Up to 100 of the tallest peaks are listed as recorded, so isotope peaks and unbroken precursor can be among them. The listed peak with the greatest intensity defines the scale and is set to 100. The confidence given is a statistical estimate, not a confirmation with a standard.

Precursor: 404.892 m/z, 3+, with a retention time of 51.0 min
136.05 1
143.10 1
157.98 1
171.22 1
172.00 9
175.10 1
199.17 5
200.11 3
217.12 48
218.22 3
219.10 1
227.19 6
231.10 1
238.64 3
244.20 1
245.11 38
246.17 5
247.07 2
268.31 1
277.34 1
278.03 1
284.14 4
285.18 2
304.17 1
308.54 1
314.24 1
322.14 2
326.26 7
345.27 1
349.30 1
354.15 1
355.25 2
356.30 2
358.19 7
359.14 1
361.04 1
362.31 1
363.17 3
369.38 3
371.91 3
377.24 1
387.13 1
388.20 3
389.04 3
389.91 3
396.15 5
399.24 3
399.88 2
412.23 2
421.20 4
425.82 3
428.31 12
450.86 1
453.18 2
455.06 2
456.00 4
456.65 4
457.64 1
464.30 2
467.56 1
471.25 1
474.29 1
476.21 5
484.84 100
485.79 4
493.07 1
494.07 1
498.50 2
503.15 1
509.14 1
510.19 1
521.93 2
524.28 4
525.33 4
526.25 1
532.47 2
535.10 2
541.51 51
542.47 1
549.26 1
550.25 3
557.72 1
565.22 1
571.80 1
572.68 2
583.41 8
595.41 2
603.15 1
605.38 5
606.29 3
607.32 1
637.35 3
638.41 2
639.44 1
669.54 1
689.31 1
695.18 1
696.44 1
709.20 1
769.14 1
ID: MLIIHEIMGR - 99%
Molecular formula: C53H93N15O13S2; Share of listed intensity explained: 61%; Cleavages seen: 7 of 9; Source protein: Pyrophosphate--fructose 6-phosphate 1-phosphotransferase (pfp, U1FG64); Residues: 189-198; Protein's organism: Cutibacterium granulosum; Order taken from the database: M8-R10
Marked peaks: 363.17 = y3, 476.21 = y4, 238.64 = y4 2+, 605.38 = y5, 371.91 = y6 2+, 428.31 = y7 2+, 484.84 = y8 2+, 541.51 = y9 2+, 245.11 = b2, 358.19 = b3, 369.38 = b6 2+, 425.82 = b7 2+, 217.12 = a2, 359.14 = b3 iso1

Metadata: The specimen is from Cutibacterium granulosum DSM 20700. Protease used: trypsin. Instrument: Orbitrap Fusion Lumos; fragmentation: CID. Fragments were measured at unit resolution, so match them within 0.5 m/z.